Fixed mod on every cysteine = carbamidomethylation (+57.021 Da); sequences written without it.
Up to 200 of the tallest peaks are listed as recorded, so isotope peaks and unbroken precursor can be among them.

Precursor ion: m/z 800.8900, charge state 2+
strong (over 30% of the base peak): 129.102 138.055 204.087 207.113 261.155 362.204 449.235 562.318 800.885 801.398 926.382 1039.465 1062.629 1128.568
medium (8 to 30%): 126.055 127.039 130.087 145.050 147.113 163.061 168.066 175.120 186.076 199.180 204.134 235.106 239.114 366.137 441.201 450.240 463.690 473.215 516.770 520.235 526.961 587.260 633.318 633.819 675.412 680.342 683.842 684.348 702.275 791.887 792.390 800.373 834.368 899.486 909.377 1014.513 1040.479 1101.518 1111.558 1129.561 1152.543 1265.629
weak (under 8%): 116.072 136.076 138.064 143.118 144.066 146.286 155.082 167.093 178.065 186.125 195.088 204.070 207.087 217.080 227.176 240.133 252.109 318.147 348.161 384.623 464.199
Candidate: SFTHNDSHLISTGGK (secure)
Precursor mass error: +0.8 ppm | Explained intensity: 57% | Backbone bonds with an ion: 12 of 14 | Species: Homo sapiens | Neutral mass: 1599.765 Da
Peak assignments: 129.102 = y1-H2O, 130.087 = y1-NH3, 147.113 = y1, 186.125 = y2-H2O, 199.180 = int. LI-CO, 204.134 = y2, 207.113 = a2, 227.176 = int. LI, 235.106 = b2, 239.114 = int. TH, 252.109 = int. HN, 261.155 = y3, 318.147 = b3-H2O, 362.204 = y4, 449.235 = y5, 450.240 = y5 isotope, 463.690 = b8²⁺, 473.215 = b4, 520.235 = b9²⁺, 562.318 = y6, 587.260 = b5, 633.318 = y12²⁺, 633.819 = y12²⁺ isotope, 675.412 = y7, 683.842 = y13²⁺, 684.348 = y13²⁺ isotope, 702.275 = b6, 791.887 = p-H2O²⁺, 792.390 = p-NH3²⁺, 899.486 = y9, 926.382 = b8, 1014.513 = y10, 1039.465 = b9, 1111.558 = y11-NH3, 1128.568 = y11, 1152.543 = b10, 1265.629 = y12

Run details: Origin (species): Homo sapiens. Experimental condition: material: colon mucosa biopsy (sigmoid); clinical group: ulcerative colitis (non-inflamed tissue); method: nanoLC C18, Q Exactive Plus, positive DDA, label-free. Fragmentation technique: HCD.